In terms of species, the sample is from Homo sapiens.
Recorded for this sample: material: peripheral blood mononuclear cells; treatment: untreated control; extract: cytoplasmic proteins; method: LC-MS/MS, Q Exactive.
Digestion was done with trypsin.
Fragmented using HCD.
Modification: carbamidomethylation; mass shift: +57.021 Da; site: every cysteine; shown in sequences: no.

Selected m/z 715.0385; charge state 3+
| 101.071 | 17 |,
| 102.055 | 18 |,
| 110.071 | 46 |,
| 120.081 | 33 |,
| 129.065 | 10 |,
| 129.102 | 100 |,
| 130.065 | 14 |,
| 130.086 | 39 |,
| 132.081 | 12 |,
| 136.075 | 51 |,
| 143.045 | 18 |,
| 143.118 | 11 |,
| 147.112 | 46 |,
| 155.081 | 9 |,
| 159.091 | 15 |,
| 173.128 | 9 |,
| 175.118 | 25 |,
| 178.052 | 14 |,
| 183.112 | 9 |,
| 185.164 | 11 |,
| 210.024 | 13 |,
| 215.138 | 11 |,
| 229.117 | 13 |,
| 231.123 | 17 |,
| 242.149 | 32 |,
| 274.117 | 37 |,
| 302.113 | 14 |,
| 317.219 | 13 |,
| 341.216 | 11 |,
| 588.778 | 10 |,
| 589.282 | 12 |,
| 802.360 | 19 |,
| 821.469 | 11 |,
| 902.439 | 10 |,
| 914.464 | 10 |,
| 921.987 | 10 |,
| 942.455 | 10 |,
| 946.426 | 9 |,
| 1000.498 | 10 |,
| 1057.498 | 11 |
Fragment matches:
y1: 147.112
y3: 317.219
y7: 821.469
b2: 302.113
b8: 1057.498
b15^2+: 942.455
y1-H2O: 129.102
y1-NH3: 130.086
b9-H2O^2+: 588.778
b9-NH3^2+: 589.282
a2: 274.117
imm. Q: 101.071
imm. E: 102.055
imm. H: 110.071
imm. Y: 136.075
imm. W: 159.091
Peptide: DWEENRVKHQVEYLGLK 0.90
Source protein: Unconventional myosin-If (MYO1F, O00160)
Protein positions: 595-611
Precursor neutral mass: 2142.094 Da